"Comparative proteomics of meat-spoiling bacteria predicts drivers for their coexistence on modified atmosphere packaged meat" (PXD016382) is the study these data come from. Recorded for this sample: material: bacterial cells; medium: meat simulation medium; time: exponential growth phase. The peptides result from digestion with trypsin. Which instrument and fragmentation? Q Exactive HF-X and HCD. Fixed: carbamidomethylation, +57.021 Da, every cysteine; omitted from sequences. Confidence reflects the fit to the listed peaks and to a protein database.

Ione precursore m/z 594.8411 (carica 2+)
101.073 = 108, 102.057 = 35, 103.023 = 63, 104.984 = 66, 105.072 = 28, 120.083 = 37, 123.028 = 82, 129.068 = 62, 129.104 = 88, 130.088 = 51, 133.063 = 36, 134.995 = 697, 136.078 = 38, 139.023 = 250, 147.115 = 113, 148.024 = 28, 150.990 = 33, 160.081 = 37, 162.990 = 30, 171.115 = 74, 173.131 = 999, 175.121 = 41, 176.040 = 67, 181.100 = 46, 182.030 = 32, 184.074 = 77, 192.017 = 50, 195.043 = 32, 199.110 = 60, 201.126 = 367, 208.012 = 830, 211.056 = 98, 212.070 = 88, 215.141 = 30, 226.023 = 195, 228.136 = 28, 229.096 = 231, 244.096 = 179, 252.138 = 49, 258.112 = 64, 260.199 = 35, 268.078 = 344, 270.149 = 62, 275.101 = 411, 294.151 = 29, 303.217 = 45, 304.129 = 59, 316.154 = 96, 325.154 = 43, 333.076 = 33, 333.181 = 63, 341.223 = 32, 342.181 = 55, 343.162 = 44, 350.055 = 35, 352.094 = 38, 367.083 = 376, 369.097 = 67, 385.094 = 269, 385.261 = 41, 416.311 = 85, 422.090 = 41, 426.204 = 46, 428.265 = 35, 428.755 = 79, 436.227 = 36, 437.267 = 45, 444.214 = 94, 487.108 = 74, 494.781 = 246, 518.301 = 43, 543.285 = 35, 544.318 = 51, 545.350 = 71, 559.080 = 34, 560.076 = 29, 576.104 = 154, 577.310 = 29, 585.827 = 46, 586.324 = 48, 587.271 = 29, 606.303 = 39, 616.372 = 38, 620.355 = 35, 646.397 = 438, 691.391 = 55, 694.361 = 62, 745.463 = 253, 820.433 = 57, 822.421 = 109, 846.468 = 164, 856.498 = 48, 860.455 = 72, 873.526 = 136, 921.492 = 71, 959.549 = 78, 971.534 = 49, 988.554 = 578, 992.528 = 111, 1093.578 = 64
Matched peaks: 147.115 [y1+]; 303.217 [y2+]; 545.350 [y4+]; 646.397 [y5+]; 745.463 [y6+]; 873.526 [y7+]; 437.267 [y7++]; 988.554 [y8+]; 494.781 [y8++]; 544.318 [y9++]; 201.126 [b2+]; 316.154 [b3+]; 444.214 [b4+]; 543.285 [b5+]; 129.104 [y1-H2O+]; 130.088 [y1-NH3+]; 856.498 [y7-NH3+]; 428.265 [y7-H2O++]; 428.755 [y7-NH3++]; 971.534 [y8-NH3+]; 426.204 [b4-H2O+]; 173.131 [a2+]; 586.324 [prec-NH3++]; 101.073 [immonium Q]; 102.057 [immonium E]
Peptide call: TVDQVTELRK
Estimated confidence: 0.99
PTMs: none; Formula: C50H89N15O18; Cleavages seen: 8 of 9; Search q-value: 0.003; Organism: Carnobacterium maltaromaticum; Observed mass: 1187.668 Da; Order not shown by the fragments: E7-L8